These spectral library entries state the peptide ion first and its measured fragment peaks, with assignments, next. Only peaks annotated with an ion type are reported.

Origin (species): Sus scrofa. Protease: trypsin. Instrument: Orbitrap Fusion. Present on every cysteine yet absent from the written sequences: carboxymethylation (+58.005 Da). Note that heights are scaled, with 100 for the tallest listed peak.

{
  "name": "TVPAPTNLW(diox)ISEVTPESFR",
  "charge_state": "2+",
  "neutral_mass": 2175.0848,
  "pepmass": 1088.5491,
  "mzs": [988.492, 904.446, 1051.506, 635.315, 736.363, 1382.652, 1807.884, 1164.585, 939.964, 835.429, 173.127, 895.934, 964.476, 1495.743, 594.324, 1365.643, 201.123],
  "intensities": [100, 59, 41, 30, 22, 17, 17, 15, 10, 9, 9, 8, 8, 7, 7, 6, 5],
  "ion": ["y17 2+", "y15 2+", "y9", "y5", "y6", "y11", "y15", "y10", "y16 2+", "y7", "a2", "y15-NH3 2+", "y8", "y12", "int. PAPTNL", "y11-NH3", "b2"]
}
Probability correct: 0.90

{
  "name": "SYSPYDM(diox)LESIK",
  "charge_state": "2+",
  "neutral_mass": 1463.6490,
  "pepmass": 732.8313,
  "mzs": [223.110, 1127.538, 564.274, 1030.484, 867.421, 251.105, 1214.570, 607.791, 598.787, 136.077, 752.394, 781.314, 338.139, 347.233, 147.114, 157.099, 539.187, 129.104, 185.094, 376.155, 589.360, 652.273, 476.276, 130.088],
  "intensities": [100, 65, 64, 46, 46, 41, 31, 16, 15, 15, 12, 12, 11, 11, 11, 9, 9, 8, 8, 7, 7, 6, 6, 5],
  "ion": ["a2", "y9", "y9 2+", "y8", "y7", "b2", "y10", "y10 2+", "y10-H2O 2+", "immonium Y", "y6", "int. PYDM(diox)LE", "b3", "y3", "y1", "int. SP-CO", "int. PYDM(diox)", "y1-H2O", "int. SP", "int. PYD", "y5", "int. PYDM(diox)L", "y4", "y1-NH3"]
}
Probability correct: 0.90